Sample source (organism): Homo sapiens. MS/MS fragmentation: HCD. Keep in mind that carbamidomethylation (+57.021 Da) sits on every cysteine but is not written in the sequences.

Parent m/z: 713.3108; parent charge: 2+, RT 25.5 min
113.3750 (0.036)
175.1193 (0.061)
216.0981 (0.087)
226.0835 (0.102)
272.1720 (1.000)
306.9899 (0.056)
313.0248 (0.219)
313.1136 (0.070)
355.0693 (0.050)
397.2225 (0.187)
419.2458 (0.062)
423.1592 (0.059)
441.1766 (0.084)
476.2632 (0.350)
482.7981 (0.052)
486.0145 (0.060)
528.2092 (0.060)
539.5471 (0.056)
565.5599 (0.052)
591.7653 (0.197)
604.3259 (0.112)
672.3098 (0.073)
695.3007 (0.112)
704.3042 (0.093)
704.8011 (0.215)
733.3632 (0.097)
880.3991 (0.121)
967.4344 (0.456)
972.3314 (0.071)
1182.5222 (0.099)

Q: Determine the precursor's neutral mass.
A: M = (m/z − 1.00728) × 2 = 1424.607 Da.

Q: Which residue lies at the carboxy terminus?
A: R (arginine).

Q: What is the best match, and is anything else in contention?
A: {"ENSQSM(ox)EQGFPR": 0.99}

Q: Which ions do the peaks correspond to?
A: y1 at 175.1193; a2 at 216.0981; b2-H2O at 226.0835; y2 at 272.1720; b3-H2O at 313.1136; b4-H2O at 441.1766; y4 at 476.2632; b5-H2O at 528.2092; y10^2+ at 591.7653; y5 at 604.3259; precursor-H2O^2+ at 704.3042; precursor-NH3^2+ at 704.8011; y6 at 733.3632; y7 at 880.3991; y8 at 967.4344; y10 at 1182.5222

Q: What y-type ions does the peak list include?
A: y1, y2, y4, y5, y6, y7, y8 and y10.

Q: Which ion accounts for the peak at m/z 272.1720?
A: m/z 272.1720: y2, the last 2 residues (PR), charge 1+.

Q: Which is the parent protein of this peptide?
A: Stromelysin-2 (MMP10, P09238), residues 412 to 423.

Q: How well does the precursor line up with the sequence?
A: Theoretical m/z 713.3068; mass error +5.6 ppm.